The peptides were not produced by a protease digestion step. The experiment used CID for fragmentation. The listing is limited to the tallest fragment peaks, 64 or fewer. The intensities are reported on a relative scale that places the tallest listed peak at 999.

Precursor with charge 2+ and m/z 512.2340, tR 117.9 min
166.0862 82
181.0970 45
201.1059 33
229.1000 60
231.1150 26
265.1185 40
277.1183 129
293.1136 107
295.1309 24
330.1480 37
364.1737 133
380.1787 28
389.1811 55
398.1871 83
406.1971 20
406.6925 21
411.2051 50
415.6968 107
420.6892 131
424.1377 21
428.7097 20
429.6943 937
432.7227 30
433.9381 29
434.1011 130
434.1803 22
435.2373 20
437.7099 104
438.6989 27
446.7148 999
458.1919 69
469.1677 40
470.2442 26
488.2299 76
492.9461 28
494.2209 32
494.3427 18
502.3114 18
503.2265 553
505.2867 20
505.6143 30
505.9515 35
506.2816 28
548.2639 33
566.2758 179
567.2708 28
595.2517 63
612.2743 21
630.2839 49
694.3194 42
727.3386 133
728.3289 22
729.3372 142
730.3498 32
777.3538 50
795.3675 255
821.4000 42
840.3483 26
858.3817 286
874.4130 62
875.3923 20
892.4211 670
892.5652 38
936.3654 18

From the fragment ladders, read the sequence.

Precursor: m/z 512.2340; charge: 2+; neutral mass: 1022.453 Da.

Take water plus a proton (19.018) as the start and read the y series from the C-terminus:
y1 166.0862: +147.0684 = F
y2 295.1309: +129.0447 = E
y3 458.1919: +163.0610 = Y
y4 595.2517: +137.0598 = H
y5 694.3194: +99.0677 = V
y6 795.3675: +101.0481 = T
y7 892.4211: +97.0536 = P
How far from the last y ion to MH+? 131.04 = M

Take a proton (1.007) as the start and read the b series from the N-terminus:
b2 229.1000: +228.0927 = a gap, perhaps D + L/I, or E + V, or M + P, or N + N
b3 330.1480: +101.0480 = T
b5 566.2758: +236.1278 = a gap, perhaps H + V
b6 729.3372: +163.0614 = Y
b7 858.3817: +129.0445 = E
Mass difference, last b ion to MH+ minus H2O: 147.07 = F

The peptide that matches is MPTVHYEF, with a calculated mass of 1022.453 Da.

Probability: 99%
Annotation: y7^2 = 446.71, b7^2 = 429.69, y7 = 892.42, p-H2O^2 = 503.23, b7 = 858.38, y6 = 795.37, b5 = 566.28, b6 = 729.34, int(PTVHYE) = 727.34, b7-H2O^2 = 420.69, y2-H2O = 277.12, int(YE) = 293.11, y7-H2O^2 = 437.71, y6^2 = 398.19, y1 = 166.09, y3 = 458.19, y4 = 595.25, y7-H2O = 874.41, b2 = 229.10, y6-H2O^2 = 389.18, y6-H2O = 777.35, b4-H2O = 411.21, y5 = 694.32, int(YE-CO) = 265.12, b3 = 330.15, b5-H2O = 548.26, a2 = 201.11, y2 = 295.13, int(PTVH) = 435.24